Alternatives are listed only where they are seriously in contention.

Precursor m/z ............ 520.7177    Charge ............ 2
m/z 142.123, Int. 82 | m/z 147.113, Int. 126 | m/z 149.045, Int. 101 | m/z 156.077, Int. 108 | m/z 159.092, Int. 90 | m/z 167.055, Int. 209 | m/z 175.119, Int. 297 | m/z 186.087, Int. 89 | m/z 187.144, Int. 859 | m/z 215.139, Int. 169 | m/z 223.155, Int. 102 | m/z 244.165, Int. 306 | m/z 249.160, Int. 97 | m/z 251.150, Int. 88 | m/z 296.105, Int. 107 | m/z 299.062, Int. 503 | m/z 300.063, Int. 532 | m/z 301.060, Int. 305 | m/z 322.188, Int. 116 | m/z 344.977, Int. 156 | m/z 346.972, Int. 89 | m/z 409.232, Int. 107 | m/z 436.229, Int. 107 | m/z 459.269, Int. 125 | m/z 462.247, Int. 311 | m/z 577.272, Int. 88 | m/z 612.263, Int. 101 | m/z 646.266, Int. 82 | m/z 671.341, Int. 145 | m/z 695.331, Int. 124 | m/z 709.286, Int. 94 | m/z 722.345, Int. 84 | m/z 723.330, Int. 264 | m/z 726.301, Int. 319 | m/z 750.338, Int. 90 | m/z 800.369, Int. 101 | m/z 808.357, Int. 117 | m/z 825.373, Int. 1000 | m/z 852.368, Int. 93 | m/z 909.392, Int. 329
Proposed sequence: MGGSMDWTR
Certainty: 90%
Close rivals: n/a
Mods: none | Chemical formula: C42H65N13O14S2 | Matched intensity: 15% | Bonds covered: 5 of 8 | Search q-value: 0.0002 | Measured neutral mass: 1039.421 Da | Order not shown by the fragments: G3-M5, W7-T8
Peaks accounted for: 175.119 is y1, 462.247 is y3, 577.272 is y4, 852.368 is y7, 909.392 is y8, 159.092 is immonium W

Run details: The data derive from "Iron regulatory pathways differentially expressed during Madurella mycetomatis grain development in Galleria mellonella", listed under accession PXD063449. The analysed material came from Madurella mycetomatis. Experimental condition: strain: MM55; material: mycelia; treatment: iron limitation; time: 7 days; medium: iron-deplete yeast nitrogen base with glucose and glutamine, pH 6.5; extract: SDS lysate, FASP tryptic digest. Digestion enzyme: trypsin. Precursors were fragmented using HCD; instrument: Q Exactive.